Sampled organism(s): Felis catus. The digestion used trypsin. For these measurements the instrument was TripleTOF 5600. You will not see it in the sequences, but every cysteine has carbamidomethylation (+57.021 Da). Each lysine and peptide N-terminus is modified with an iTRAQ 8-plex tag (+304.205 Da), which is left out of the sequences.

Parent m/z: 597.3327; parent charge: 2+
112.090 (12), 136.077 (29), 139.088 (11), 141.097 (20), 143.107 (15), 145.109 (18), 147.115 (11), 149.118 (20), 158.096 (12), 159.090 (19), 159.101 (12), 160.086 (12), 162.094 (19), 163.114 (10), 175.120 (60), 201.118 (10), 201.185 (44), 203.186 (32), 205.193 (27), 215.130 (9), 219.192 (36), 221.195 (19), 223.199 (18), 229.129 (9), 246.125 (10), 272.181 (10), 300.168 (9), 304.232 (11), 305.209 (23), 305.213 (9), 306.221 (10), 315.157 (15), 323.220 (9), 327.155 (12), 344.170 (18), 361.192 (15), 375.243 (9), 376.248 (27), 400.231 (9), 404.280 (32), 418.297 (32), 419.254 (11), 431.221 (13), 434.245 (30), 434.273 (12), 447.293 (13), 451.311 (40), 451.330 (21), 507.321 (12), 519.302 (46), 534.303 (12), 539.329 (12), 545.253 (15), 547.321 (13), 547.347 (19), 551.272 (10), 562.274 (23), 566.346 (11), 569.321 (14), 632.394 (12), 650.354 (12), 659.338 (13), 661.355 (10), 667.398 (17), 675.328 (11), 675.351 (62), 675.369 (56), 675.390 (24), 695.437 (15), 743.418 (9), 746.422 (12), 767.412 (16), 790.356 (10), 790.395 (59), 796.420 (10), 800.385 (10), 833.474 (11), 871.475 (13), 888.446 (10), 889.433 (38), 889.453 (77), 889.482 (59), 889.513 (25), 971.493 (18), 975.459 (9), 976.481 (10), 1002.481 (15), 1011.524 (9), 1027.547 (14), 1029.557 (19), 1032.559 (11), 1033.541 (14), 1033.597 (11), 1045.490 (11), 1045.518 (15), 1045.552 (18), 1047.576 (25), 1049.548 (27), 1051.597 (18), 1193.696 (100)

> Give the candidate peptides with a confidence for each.
VDLNSWR
Confidence: firm, 99%

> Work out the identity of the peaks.
| m/z | ion |
|---|---|
| 159.090 | Imm-W |
| 175.120 | y1+ |
| 305.213 | tag ion |
| 344.170 | y2-NH3+ |
| 361.192 | y2+ |
| 404.280 | b1+ |
| 519.302 | b2+ |
| 545.253 | y4-NH3+ |
| 562.274 | y4+ |
| 632.394 | b3+ |
| 675.351 | y5+ |
| 746.422 | b4+ |
| 790.395 | y6+ |
| 833.474 | b5+ |